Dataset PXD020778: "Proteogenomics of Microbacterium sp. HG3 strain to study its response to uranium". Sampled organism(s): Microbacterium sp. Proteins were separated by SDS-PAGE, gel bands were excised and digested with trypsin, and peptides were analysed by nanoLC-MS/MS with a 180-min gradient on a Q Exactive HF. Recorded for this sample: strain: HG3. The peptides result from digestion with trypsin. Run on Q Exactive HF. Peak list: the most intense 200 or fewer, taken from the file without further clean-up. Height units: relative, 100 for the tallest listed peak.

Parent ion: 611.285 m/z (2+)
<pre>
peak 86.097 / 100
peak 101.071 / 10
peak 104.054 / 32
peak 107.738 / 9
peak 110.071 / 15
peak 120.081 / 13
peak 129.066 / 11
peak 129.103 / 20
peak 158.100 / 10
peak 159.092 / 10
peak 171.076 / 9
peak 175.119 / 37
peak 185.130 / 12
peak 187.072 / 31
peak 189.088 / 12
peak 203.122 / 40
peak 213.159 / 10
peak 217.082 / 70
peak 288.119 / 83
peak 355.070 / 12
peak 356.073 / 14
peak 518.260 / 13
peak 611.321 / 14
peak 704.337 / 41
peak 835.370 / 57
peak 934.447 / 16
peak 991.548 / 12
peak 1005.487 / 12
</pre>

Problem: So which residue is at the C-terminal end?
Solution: That is arginine (R).

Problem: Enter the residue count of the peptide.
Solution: Number of residues: 10.

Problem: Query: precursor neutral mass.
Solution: (m/z − 1.00728) × 2 = 1220.555 Da.

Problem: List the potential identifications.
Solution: {"TDAVMWDIDR": 0.99}

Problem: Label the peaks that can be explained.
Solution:
- Imm-L/I, 86.097
- Imm-M, 104.054
- Imm-W, 159.092
- y1, 175.119
- internal-DA, 187.072
- a2, 189.088
- b2, 217.082
- b3, 288.119
- y4, 518.260
- y5, 704.337
- y6, 835.370
- y7, 934.447
- y8, 1005.487

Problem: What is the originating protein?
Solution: Urea amidolyase family protein (NMQ05_01930, A0ACD4B713, Microbacterium maritypicum), residues 174 to 183.